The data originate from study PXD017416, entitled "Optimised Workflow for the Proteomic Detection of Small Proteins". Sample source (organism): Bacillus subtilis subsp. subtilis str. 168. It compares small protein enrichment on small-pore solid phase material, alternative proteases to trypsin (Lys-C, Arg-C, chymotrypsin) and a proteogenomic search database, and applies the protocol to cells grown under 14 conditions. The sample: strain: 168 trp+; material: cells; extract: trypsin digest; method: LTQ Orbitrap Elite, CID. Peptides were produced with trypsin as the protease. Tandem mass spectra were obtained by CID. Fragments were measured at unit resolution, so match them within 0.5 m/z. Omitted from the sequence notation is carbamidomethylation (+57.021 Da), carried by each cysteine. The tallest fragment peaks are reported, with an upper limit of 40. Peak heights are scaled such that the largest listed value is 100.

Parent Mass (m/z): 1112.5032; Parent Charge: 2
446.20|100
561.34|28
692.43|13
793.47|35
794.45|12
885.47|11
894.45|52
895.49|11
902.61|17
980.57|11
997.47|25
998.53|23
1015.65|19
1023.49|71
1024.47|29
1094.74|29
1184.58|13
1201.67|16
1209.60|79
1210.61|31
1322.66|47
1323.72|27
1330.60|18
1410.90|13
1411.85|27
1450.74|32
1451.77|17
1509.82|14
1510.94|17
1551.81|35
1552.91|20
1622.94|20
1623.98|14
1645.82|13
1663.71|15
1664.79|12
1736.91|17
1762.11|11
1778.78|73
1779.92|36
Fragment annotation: 446.20 [y4+]; 561.34 [y5+]; 692.43 [y6+]; 793.47 [y7+]; 894.45 [y8+]; 1023.49 [y9+]; 1209.60 [y10+]; 1322.66 [y11+]; 1450.74 [y12+]; 1551.81 [y13+]; 1622.94 [y14+]; 1736.91 [y15+]; 902.61 [b9+]; 1015.65 [b10+]; 1201.67 [b11+]; 1330.60 [b12+]; 1663.71 [b15+]; 1778.78 [b16+]; 885.47 [b9-NH3+]; 997.47 [b10-H2O+]; 1184.58 [b11-NH3+]; 1645.82 [b15-H2O+]; 794.45 [y7+ iso1]; 895.49 [y8+ iso1]; 1024.47 [y9+ iso1]; 1210.61 [y10+ iso1]; 1323.72 [y11+ iso1]; 1451.77 [y12+ iso1]; 1552.91 [y13+ iso1]; 1623.98 [y14+ iso1]; 1664.79 [b15+ iso1]; 1779.92 [b16+ iso1]
Shortlist: {"GLGEMNATQLWETTMDPSSR": "99%"}
Calculated monoisotopic mass: 2222.9936 Da
Error: -0.8 ppm
Intensity explained: 87%
Backbone bonds with an ion: 12 of 19
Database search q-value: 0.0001
Protein's organism: Bacillus subtilis
Residues the ladder does not order: G1-M5, P17-R20